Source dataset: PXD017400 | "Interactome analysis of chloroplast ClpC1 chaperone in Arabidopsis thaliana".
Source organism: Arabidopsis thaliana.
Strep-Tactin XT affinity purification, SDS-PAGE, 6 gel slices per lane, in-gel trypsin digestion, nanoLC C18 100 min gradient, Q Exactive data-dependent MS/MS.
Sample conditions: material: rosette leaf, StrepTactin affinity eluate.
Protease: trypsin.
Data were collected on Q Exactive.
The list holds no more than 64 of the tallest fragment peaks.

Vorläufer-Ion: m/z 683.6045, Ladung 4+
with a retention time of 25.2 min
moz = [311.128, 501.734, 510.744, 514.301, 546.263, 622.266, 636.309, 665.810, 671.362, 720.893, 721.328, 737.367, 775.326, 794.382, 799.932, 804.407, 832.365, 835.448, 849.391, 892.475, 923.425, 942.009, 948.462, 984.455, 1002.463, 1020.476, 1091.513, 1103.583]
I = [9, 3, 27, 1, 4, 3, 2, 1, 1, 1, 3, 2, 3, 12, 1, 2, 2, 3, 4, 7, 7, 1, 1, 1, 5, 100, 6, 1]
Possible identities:
- KAEGKPYDKPNIVTGANVQVC[Carbamidomethyl]WEK (prob. 0.90)
Elemental formula: C121H191N33O37S | Calculated monoisotopic mass: 2730.3799 Da | Precursor mass error: +3.3 ppm | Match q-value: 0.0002 | From protein: Glutamate decarboxylase 2 (GAD2, Q42472) | Location: 145-168 | Species: Arabidopsis thaliana | Order taken from the database: K1-K5, P6-I12, T14-G15, C21-K24
Annotation:
mz,ion
892.48,b17²⁺
849.39,y6
721.33,y5
835.45,b16²⁺
622.27,y4
832.37,y6-NH3
514.30,b5
942.01,b18²⁺
720.89,b13²⁺
799.93,b15²⁺
671.36,b12²⁺
948.46,y7